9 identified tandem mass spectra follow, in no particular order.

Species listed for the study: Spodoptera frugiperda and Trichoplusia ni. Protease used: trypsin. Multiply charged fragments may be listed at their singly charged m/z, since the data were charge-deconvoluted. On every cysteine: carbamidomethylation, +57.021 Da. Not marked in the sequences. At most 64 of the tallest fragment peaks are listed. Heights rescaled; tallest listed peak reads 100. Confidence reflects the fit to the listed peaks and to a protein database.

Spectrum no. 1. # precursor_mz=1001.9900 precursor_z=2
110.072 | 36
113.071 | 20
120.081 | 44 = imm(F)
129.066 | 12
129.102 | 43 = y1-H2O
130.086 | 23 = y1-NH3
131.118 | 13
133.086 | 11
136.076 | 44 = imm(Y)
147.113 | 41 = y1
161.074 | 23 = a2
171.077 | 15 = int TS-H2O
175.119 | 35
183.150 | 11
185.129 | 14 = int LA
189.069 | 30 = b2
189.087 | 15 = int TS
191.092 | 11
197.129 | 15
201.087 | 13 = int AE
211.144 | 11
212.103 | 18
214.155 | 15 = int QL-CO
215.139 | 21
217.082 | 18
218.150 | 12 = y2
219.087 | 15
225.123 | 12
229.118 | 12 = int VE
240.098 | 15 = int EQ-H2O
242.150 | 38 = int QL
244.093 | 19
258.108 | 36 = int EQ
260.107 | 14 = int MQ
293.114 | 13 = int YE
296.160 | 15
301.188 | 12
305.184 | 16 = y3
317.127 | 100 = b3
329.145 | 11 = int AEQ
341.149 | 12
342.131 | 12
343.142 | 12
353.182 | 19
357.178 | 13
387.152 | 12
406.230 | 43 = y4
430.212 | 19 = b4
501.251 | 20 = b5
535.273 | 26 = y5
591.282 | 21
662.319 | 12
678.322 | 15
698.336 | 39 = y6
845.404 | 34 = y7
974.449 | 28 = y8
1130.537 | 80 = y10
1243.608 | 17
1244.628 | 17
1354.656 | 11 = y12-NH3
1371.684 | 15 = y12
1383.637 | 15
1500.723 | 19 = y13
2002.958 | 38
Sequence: GMQLAEQLGVEFYETSAK with an M+2 precursor
Chance of being right: 99%
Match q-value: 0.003

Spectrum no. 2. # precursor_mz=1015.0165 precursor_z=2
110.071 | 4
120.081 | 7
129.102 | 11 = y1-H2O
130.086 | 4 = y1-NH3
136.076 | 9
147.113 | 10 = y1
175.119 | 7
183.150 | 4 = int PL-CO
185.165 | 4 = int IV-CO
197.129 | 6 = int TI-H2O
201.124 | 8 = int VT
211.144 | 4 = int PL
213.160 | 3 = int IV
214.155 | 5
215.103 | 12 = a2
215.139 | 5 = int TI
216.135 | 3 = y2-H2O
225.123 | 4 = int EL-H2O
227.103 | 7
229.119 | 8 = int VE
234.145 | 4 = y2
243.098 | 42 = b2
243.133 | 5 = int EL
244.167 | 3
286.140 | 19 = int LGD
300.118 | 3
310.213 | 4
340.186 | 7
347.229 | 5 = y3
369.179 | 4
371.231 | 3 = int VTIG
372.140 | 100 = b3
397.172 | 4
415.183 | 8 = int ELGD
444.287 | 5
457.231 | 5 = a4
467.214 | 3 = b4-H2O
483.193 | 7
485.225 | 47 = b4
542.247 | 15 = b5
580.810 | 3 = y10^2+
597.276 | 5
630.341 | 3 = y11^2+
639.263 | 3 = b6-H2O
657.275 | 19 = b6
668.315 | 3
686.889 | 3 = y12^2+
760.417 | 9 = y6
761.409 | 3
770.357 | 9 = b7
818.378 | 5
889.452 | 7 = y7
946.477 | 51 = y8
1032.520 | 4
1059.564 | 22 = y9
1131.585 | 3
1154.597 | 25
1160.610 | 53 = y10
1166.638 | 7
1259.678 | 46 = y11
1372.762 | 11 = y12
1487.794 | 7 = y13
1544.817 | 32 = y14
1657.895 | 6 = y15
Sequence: [Formyl]-DVELGDIVTIGECRPLSK
Chance of being right: 90%
Mass error: -0.6 ppm
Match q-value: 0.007

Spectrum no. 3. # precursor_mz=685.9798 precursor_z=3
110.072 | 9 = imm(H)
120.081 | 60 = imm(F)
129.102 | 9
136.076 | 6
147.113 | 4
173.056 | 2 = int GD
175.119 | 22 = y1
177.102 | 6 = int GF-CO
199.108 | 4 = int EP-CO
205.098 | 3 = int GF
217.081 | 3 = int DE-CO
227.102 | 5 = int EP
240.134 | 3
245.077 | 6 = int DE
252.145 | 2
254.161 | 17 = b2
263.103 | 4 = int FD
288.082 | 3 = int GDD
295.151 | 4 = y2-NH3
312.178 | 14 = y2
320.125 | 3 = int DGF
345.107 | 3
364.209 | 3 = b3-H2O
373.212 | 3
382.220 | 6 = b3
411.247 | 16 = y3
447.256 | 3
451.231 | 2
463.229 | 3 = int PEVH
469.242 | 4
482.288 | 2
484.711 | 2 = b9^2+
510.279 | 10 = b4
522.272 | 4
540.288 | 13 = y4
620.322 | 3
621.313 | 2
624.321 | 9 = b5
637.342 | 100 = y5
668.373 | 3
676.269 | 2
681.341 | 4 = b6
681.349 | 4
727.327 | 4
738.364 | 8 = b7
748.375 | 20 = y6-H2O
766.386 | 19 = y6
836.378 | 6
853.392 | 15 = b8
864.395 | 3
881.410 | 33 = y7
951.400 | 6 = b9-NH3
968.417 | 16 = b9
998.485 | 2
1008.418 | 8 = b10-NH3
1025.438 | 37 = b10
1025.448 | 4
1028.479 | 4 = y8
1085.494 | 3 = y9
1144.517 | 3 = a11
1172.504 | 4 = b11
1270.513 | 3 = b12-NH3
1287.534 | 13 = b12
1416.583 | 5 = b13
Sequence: RPQQNGGDDGFDEPEVHR with an M+3 precursor
Chance of being right: 99%

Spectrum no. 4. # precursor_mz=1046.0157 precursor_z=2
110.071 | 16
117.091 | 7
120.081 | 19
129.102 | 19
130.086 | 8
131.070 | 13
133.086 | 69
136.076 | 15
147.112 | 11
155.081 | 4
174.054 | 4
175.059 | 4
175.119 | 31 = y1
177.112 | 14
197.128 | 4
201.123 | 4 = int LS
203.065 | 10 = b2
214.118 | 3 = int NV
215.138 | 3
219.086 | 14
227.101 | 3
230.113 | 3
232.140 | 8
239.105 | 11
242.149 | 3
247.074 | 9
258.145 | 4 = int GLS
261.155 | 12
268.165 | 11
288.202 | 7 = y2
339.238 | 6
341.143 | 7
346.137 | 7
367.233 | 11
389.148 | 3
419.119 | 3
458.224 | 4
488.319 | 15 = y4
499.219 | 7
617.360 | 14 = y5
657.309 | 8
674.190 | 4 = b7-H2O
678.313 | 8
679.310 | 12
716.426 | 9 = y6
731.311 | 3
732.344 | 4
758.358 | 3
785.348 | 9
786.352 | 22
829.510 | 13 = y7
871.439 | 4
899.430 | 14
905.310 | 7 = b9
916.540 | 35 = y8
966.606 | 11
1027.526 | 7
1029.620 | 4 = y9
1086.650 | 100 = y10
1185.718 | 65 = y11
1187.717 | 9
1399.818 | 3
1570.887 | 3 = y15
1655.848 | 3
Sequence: DSDDSGDNVVGLSLVESLLR with an M+1 precursor
Chance of being right: 99%
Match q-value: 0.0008
Protein: tRNA (32-2'-O)-methyltransferase regulator THADA (LOC118267903, A0A9R0DP01)
Residues: 356-375

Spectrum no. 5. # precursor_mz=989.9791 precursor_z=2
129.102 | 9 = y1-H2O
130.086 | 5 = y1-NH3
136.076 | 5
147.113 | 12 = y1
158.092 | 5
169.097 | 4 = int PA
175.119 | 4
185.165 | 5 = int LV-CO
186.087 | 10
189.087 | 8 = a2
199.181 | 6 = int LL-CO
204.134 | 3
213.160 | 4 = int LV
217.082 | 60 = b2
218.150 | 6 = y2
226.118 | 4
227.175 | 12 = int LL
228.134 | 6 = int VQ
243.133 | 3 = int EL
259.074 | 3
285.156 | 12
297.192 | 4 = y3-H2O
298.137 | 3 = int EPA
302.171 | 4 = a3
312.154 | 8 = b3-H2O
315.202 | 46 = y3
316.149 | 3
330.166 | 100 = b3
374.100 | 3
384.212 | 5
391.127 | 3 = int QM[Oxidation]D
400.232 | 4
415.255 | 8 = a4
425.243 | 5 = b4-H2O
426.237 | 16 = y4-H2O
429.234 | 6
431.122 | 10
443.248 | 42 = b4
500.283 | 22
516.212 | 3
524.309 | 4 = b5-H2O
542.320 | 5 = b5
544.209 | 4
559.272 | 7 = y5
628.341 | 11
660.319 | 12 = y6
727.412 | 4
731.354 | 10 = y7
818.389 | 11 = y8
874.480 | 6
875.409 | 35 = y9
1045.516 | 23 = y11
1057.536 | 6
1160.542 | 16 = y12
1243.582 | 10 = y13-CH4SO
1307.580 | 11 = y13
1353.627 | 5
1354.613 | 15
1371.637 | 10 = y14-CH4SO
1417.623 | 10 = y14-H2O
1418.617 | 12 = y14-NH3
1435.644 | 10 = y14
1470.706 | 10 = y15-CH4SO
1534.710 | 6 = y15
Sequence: SELLVQM[Oxidation]DGLGSATDEPAK with an M+2 precursor
Chance of being right: 99%
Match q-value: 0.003

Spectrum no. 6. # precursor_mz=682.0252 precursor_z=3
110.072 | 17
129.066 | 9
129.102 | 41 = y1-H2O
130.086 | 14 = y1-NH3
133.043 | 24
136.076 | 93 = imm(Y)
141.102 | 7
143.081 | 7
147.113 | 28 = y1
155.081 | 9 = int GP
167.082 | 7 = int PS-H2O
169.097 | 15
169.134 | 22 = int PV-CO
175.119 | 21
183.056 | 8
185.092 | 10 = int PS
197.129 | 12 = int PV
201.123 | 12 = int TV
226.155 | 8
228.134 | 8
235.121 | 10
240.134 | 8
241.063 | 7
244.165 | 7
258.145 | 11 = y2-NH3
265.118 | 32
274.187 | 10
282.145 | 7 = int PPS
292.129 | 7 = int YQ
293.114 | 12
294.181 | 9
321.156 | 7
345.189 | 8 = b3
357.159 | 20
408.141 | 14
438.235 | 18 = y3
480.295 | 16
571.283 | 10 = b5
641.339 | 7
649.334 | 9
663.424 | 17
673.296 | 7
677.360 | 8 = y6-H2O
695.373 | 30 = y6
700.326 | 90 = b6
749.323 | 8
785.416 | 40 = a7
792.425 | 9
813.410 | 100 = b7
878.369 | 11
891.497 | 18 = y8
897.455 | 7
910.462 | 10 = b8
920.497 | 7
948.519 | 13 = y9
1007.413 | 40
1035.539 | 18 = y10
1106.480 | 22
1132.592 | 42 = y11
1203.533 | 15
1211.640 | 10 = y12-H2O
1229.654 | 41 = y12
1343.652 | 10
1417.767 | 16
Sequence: TSRPEELPPSGPVGTVYQK with an M+2 precursor
Chance of being right: 99%
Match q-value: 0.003

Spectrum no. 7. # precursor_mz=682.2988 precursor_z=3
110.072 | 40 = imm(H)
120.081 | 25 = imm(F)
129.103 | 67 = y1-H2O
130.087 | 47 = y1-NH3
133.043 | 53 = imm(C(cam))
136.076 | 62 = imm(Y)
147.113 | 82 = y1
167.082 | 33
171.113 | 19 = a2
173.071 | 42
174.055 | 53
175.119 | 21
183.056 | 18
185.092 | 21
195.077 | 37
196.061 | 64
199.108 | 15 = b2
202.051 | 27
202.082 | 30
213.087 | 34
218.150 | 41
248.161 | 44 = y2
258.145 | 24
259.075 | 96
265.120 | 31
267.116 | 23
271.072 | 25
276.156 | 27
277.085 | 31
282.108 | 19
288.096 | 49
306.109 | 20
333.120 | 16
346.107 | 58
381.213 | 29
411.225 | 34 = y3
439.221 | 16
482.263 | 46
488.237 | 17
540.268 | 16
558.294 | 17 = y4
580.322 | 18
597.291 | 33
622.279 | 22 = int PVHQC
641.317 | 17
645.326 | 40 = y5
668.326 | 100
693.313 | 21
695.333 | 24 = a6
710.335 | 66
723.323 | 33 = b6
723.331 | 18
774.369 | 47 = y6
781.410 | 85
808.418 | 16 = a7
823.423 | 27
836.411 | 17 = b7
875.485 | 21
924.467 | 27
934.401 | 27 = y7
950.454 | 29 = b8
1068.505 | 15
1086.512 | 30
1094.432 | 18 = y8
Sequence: TPVHQCLNCCESFYTK with an M+1 precursor
Chance of being right: 99%
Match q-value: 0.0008

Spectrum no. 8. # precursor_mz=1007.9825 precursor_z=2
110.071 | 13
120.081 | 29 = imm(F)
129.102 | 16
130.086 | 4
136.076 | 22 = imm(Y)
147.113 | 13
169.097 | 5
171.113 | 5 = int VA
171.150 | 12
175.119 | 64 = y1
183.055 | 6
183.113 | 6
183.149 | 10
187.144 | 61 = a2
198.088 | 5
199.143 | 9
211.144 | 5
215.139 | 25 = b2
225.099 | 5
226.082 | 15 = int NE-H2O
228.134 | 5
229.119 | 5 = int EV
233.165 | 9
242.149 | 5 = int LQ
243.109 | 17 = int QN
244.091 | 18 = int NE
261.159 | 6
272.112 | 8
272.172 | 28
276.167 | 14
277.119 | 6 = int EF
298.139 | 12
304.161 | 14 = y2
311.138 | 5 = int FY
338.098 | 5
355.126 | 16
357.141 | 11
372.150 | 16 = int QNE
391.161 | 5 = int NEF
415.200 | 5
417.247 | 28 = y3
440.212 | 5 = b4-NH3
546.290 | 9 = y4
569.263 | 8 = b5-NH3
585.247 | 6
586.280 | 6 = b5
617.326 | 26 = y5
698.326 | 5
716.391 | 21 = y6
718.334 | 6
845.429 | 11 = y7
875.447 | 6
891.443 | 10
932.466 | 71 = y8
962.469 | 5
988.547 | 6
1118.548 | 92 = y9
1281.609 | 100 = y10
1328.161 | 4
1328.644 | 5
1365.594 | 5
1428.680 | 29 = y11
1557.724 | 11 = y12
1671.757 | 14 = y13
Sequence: TLQNEFYWSEVAELER with an M+1 precursor
Chance of being right: 99%
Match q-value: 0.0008

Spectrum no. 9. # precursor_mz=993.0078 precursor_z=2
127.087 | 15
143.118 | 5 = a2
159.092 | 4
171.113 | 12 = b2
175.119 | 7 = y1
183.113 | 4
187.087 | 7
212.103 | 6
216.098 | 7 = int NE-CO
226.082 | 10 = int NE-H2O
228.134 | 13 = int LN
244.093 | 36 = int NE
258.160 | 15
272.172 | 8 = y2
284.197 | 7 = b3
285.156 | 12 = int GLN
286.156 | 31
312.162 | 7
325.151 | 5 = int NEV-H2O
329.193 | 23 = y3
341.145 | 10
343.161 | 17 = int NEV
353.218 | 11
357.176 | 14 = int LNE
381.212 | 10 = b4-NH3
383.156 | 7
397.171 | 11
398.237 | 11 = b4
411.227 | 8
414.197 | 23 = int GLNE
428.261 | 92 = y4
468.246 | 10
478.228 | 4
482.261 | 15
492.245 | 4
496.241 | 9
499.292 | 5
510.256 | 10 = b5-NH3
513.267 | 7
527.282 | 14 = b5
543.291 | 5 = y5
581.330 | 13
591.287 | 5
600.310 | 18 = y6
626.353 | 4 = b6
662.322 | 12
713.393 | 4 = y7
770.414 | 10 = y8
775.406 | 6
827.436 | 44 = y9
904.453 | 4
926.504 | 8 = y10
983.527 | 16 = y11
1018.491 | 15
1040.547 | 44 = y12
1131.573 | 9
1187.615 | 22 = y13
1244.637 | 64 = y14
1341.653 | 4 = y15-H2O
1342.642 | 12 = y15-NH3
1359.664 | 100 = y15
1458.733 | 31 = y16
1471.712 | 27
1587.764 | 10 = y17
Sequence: LGLNEVN[Deamidated]GFGGVGGIGDVGPR
Chance of being right: 99%
Mass error: -0.2 ppm
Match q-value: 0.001
Protein: Brain tumor protein (LOC118263815, A0A2H1W710)
Residues: 537-557